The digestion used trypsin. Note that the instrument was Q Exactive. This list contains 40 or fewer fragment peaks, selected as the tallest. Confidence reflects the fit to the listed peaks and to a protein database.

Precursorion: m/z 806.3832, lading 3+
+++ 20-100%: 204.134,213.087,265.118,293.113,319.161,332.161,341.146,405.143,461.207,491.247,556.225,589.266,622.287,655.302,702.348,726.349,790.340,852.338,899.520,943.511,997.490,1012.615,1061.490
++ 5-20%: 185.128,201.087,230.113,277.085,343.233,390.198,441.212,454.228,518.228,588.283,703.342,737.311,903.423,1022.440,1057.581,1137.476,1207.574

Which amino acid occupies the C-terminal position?
K, that is, lysine.

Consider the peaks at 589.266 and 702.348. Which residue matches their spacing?
Gap: 113.082 | Match: leucine or isoleucine (L/I) | Residue mass: 113.084

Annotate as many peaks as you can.
441.212 (y3 +M(ox)FK), 588.283 (y4 +F), 790.340 (y6 +SD), 903.423 (y7 +I), 1061.490 (y9 +GT), 185.128 (b2 +AL), 332.161 (b3 +M(ox)), 461.207 (b4 +E), 589.266 (b5 +Q), 702.348 (b6 +I), 997.490 (y9-CH4SO), 341.146 (internal-PDQ), 405.143 (internal-M(ox)EQ), 454.228 (internal-QIPD), 518.228 (internal-LM(ox)EQ), 655.302 (internal-PDQTNV)

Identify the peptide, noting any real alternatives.
ALM(ox)EQIPDQTNVGTISDFM(ox)FK (almost certain, 99%)

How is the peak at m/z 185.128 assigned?
m/z 185.128 represents b2, namely the first 2 residues (AL), charge 1+.